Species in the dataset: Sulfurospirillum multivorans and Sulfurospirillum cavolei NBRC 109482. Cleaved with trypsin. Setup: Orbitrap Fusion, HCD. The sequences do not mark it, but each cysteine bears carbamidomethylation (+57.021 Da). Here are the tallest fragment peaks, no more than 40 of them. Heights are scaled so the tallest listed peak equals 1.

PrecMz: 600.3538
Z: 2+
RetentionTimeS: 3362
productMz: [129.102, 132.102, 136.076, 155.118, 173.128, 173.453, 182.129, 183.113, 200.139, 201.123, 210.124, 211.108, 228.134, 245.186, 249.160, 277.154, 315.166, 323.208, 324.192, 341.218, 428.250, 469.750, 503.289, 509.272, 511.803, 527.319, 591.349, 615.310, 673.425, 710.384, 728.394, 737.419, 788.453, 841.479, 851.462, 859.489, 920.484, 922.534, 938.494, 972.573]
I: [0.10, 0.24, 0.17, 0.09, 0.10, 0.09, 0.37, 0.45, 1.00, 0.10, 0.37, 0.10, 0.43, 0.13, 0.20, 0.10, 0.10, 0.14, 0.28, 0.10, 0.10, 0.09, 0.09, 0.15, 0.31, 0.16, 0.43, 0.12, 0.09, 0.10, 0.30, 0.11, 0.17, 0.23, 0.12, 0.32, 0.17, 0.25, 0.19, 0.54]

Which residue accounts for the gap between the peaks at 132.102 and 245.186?
It works out to 113.084, which fits leucine or isoleucine (L/I) (residue mass 113.084).

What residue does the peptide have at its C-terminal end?
Leucine or isoleucine, symbol L/I.

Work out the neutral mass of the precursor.
It comes to 1198.693 Da, via (m/z − 1.00728) × 2.

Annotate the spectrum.
132.102 (y1), 245.186 (y2), 673.425 (y6), 788.453 (y7), 859.489 (y8), 972.573 (y9), 228.134 (b2), 341.218 (b3), 428.250 (y4-18), 527.319 (y5-18), 841.479 (y8-18), 210.124 (b2-18), 211.108 (b2-17), 323.208 (b3-18), 324.192 (b3-17), 509.272 (b5-18), 737.419 (b7-17), 851.462 (b8-17), 938.494 (b9-17), 469.750 (b9-17(2+)), 200.139 (a2), 591.349 (precursor-18(2+)), 173.128 (int(SL-28)), 183.113 (int(SL-18)), 201.123 (int(SL)), 315.166 (int(ADK))

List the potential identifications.
QVLADKVNSLL (prob. 99%)

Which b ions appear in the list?
b2 and b3.

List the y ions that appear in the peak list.
y1, y2, y6, y7, y8 and y9.

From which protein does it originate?
Thioredoxin (trx, A0AA86AJ72, Sulfurospirillum multivorans), residues 95 to 105.

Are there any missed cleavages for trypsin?
No cut occurred after K6, so the count is 1.